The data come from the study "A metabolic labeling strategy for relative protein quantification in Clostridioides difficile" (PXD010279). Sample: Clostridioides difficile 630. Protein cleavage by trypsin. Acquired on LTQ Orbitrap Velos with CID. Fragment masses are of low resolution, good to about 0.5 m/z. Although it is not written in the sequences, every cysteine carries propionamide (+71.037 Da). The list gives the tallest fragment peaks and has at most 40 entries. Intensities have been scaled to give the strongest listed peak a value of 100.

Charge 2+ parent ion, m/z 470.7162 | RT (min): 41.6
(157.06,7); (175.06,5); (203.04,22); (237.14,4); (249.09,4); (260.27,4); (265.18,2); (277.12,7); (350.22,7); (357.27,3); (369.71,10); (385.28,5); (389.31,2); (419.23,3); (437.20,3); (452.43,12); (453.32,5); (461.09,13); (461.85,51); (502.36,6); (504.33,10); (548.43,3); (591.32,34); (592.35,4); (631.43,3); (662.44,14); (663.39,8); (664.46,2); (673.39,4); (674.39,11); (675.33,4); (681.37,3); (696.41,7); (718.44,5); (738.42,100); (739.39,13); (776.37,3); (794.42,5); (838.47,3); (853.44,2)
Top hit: SDFSDELK
Confidence: confident, 99%
Formula: C40H61N9O17 | Theoretical neutral mass: 939.4185 Da | Precursor error: -0.7 ppm | Cleavages seen: 7 of 7 | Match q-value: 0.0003 | Protein match: DNA mismatch repair protein MutS (mutS, Q187T6) | Measured neutral mass: 939.418 Da | Residues whose order the peaks leave open: none
Ions assigned: 738.42: y6+; 461.85: prec-H2O++; 591.32: y5+; 203.04: b2+; 739.39: y6+ M+1; 369.71: y6++; 504.33: y4+; 350.22: b3+; 175.06: a2+; 794.42: b7+; 260.27: y2+; 592.35: y5+ M+1; 419.23: b4-H2O+; 681.37: b6+; 437.20: b4+; 776.37: b7-H2O+; 853.44: y7+; 389.31: y3+